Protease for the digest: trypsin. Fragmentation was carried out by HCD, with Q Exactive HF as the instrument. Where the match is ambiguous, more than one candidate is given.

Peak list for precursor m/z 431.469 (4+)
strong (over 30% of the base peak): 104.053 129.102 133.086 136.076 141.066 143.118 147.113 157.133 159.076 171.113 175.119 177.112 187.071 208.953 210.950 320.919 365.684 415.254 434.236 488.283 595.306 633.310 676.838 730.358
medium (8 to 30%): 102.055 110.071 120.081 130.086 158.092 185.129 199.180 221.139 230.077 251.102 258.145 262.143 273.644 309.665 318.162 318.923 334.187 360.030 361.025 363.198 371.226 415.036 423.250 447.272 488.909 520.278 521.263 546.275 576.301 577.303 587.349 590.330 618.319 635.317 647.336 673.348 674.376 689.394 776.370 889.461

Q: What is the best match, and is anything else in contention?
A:
* ALGEYGDKLEAGEKDK (prob. 99%)

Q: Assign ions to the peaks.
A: Imm-E at 102.055 | y1-H2O at 129.102 | y1-NH3 at 130.086 | Imm-Y at 136.076 | y1 at 147.113 | a2 at 157.133 | b2 at 185.129 | y2 at 262.143 | internal-KLE at 371.226 | y5 at 576.301 | y11++ at 595.306 | y6 at 647.336 | y12++ at 676.838 | y8 at 889.461

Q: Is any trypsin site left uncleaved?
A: The missed-cleavage count is 2, with no cut after K8 and K14.

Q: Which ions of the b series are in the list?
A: b2.

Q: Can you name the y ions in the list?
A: y1, y2, y5, y6, y8, y11 and y12.

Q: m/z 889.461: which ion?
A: mz=889.461; ion=y8; description=the last 8 residues (LEAGEKDK), charge 1+